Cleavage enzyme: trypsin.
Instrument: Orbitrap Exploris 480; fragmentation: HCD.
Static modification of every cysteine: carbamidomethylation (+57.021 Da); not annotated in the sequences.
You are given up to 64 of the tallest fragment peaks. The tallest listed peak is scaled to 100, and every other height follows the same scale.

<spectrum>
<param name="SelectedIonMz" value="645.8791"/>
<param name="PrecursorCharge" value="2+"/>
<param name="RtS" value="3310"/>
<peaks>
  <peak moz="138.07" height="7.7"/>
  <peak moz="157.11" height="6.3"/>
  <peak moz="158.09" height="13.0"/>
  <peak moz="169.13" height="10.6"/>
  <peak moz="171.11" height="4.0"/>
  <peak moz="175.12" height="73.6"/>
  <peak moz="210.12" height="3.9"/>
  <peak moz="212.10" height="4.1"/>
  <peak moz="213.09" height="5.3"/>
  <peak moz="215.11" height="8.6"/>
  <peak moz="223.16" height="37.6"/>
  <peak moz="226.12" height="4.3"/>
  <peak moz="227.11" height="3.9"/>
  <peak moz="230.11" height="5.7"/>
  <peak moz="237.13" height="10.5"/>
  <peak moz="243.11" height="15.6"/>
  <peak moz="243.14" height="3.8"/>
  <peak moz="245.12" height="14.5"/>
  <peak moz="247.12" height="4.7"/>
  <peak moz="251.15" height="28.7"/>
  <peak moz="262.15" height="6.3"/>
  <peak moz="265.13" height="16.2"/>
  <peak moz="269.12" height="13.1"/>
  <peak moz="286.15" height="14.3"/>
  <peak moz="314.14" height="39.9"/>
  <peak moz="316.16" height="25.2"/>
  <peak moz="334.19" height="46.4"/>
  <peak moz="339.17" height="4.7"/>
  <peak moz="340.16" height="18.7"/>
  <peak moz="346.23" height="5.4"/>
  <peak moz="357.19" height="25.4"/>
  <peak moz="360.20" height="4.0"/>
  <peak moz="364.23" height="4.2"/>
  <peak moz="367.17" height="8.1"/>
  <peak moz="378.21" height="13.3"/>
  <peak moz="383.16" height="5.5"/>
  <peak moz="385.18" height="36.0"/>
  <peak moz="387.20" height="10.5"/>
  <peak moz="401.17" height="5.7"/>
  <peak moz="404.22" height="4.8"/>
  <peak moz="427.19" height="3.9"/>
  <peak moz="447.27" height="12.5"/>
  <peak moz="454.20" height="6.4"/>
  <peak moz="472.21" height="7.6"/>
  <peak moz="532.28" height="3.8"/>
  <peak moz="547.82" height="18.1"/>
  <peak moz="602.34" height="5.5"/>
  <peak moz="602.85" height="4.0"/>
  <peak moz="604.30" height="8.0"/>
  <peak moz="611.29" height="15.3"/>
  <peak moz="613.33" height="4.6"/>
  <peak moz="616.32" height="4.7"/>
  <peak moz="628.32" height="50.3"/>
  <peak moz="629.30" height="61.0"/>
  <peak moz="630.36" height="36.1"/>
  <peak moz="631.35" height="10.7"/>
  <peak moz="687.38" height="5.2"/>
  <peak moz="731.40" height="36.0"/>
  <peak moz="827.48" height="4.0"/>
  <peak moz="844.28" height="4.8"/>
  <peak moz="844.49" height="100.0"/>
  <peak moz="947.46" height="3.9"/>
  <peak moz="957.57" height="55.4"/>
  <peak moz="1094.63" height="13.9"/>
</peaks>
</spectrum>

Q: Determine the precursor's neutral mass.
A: In daltons, 1289.744, from (m/z − 1.00728) × 2.

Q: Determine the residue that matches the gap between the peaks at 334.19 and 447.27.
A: The difference is 113.08, which corresponds to leucine or isoleucine (L/I), residue mass 113.08.

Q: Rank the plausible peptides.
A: PVHILTPSATVR - 99%

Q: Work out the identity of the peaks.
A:
- 175.12: y1
- 630.36: y6
- 731.40: y7
- 844.49: y8
- 957.57: y9
- 1094.63: y10
- 547.82: y10^2
- 334.19: b3
- 447.27: b4
- 157.11: y1-H2O
- 158.09: y1-NH3
- 613.33: y6-NH3
- 827.48: b8-H2O
- 169.13: a2
- 223.16: int(HI-CO)
- 237.13: int(VH)
- 251.15: int(HI)
- 364.23: int(HIL)

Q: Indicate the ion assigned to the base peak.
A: The m/z 844.49 peak is y8, meaning the last 8 residues (LTPSATVR), charge 1+.

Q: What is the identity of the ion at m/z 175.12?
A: m/z 175.12 is identified as y1, representing the last residue (R), charge 1+.